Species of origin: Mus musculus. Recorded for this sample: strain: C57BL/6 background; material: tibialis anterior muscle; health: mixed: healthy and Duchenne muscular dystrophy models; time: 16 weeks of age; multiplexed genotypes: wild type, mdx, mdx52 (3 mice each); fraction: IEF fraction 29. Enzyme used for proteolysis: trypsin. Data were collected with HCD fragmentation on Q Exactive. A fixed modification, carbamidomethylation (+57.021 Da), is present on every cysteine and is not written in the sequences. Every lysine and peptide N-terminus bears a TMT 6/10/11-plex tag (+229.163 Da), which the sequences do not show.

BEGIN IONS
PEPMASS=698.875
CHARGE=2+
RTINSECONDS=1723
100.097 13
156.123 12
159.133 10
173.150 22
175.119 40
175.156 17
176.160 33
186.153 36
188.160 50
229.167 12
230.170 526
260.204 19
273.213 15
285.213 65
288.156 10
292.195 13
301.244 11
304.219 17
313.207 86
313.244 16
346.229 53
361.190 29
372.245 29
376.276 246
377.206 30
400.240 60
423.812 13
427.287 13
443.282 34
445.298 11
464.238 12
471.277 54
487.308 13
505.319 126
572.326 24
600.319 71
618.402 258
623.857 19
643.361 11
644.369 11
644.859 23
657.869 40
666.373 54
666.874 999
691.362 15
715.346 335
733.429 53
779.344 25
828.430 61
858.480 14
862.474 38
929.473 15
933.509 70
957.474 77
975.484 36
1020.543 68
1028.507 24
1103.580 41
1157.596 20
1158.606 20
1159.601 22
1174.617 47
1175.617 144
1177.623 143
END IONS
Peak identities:
230.170	tag ion
376.276	y1
377.206	b1
400.240	b2-CH4SO
464.238	b2
471.277	b3-CH4SO
487.308	y2-H2O
505.319	y2
600.319	b4-CH4SO
618.402	y3
666.874	parent-CH4SO++
715.346	b5-CH4SO
733.429	y4
779.344	b5
828.430	b6-CH4SO
862.474	y5
933.509	y6
957.474	b7-CH4SO
1020.543	y7
Peptide candidates:
* M[Oxidation]SAEDIEK [99%]
Chemical formula: C53[13C]8H103N11[15N]2O21S; Intensity explained: 69%; Backbone bonds with an ion: 7 of 7; Protein: Malignant T-cell-amplified sequence 1 (Mcts1, Q9DB27); Taxon: Mus musculus